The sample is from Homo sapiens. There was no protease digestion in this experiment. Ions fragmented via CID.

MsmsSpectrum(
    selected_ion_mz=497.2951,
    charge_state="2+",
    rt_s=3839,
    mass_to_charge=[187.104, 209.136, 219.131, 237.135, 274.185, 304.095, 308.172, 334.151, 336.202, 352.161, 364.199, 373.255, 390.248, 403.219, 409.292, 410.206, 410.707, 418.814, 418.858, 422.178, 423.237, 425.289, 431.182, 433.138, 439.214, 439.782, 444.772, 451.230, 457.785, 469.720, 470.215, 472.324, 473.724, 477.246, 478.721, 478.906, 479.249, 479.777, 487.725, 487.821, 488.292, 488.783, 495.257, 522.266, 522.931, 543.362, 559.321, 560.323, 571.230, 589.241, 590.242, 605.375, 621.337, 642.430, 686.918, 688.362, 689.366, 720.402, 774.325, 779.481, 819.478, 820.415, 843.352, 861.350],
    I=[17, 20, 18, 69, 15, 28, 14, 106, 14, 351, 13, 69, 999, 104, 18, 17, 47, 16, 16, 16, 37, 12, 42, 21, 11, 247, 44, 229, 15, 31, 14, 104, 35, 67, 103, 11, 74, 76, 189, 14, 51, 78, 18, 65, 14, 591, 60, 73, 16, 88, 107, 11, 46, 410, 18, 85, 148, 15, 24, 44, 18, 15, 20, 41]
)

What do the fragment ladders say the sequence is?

The precursor, m/z 497.2951 with charge state 2+, has neutral mass 992.576 Da.

In the y series, reading runs from the C-terminus and begins at water plus a proton (19.018):
y2 274.185: +255.167 = tentatively R + V, order unknown
y3 373.255: +99.070 = V
y4 472.324: +99.069 = V
y5 543.362: +71.038 = A
y6 642.430: +99.068 = V
y7 779.481: +137.051 = H
Difference between MH+ and the last y ion: 214.10 = tentatively D + V, order unknown

The b-ion series, read from the N-terminus, with a start of 1.007 (one proton):
b 352.161: +351.154 = unidentified residues
b 451.230: +99.069 = V
b 522.266: +71.036 = A
b 621.337: +99.071 = V
b 720.402: +99.065 = V
b 819.478: +99.076 = V
Whole peptide (MH+, less water) minus the last b ion: 156.09 = R

From these steps alone: {214.10}HVAVVVR.

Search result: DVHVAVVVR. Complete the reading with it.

- DV: calculated 214.095, observed 214.10
Its calculated mass is 992.577 Da, and the precursor gives 992.576.

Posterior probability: 99%
What each peak is: 390.248 y7(2+), 543.362 y5, 642.430 y6, 352.161 b3, 439.782 y8(2+), 451.230 b4, 334.151 b3-H2O, 472.324 y4, 488.783 precursor-NH3(2+), 237.135 internal VH, 373.255 y3, 522.266 b5, 488.292 precursor-H2O(2+), 621.337 b6, 779.481 y7, 423.237 a4, 819.478 b8, 720.402 b7, 274.185 y2, 308.172 internal HVA, 336.202 internal VHV
Probable second peptide in the scan: DGMERPSSL [z=2] - 304.095 b3, 403.219 y4, 433.138 b4, 559.321 y5, 589.241 b5, 688.362 y6